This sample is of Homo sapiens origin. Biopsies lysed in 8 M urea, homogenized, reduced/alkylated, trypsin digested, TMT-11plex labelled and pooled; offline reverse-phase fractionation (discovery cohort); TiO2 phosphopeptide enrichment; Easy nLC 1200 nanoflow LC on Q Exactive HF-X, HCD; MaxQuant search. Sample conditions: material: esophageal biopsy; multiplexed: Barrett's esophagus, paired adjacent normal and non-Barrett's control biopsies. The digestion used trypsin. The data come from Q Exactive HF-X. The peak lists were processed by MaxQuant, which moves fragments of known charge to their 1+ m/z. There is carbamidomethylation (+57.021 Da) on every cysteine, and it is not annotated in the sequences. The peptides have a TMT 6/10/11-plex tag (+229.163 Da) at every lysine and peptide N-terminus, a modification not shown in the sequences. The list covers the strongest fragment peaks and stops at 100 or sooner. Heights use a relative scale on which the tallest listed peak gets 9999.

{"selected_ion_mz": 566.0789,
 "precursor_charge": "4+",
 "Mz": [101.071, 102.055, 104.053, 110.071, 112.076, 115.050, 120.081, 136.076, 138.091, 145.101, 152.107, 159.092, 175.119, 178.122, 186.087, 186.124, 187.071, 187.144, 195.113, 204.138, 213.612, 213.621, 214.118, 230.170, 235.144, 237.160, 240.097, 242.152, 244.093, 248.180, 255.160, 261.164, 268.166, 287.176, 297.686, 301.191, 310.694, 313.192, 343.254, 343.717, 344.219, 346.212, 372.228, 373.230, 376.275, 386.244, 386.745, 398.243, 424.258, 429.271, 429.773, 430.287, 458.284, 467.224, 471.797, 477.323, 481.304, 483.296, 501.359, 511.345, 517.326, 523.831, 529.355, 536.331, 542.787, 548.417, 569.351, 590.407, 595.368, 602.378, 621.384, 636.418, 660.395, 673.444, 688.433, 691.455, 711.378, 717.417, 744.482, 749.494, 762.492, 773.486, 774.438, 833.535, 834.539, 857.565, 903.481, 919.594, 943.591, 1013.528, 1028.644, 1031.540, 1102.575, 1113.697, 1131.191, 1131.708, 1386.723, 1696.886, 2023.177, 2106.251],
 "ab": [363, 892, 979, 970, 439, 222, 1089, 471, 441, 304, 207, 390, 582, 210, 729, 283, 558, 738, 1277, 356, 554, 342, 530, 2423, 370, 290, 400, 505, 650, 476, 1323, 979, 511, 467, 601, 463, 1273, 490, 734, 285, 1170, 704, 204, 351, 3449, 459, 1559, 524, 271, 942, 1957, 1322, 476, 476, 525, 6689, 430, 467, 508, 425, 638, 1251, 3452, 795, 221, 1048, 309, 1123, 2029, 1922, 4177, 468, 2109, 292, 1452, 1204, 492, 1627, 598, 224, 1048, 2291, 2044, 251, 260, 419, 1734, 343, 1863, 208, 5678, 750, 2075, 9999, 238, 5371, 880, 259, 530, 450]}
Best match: ISVMGGEQAANVLATITK
Est. probability: 99%
Other candidates: -
PTMs: only the fixed ones
Calculated monoisotopic mass: 2260.2866 Da
Precursor error: -0.1 ppm
Bonds covered: 15 of 17
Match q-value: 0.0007
Protein match: Methylcrotonoyl-CoA carboxylase beta chain, mitochondrial (MCCC2, Q9HCC0)
Organism: Homo sapiens
Annotation: imm(Q) 101.071; imm(E) 102.055; imm(M) 104.053; tag ion 230.170; GGE internal 244.093; b1 343.254; y1 376.275; b2 430.287; y2 477.323; a3 501.359; b3-H2O 511.345; b3 529.355; y8-NH3++ 536.331; y3 590.407; b4 660.395; y4-H2O 673.444; y4 691.455; b5 717.417; y5-H2O 744.482; y5 762.492; b6 774.438; y6-H2O 857.565; b7 903.481; b8-H2O 1013.528; b8 1031.540; b9 1102.575; b12 1386.723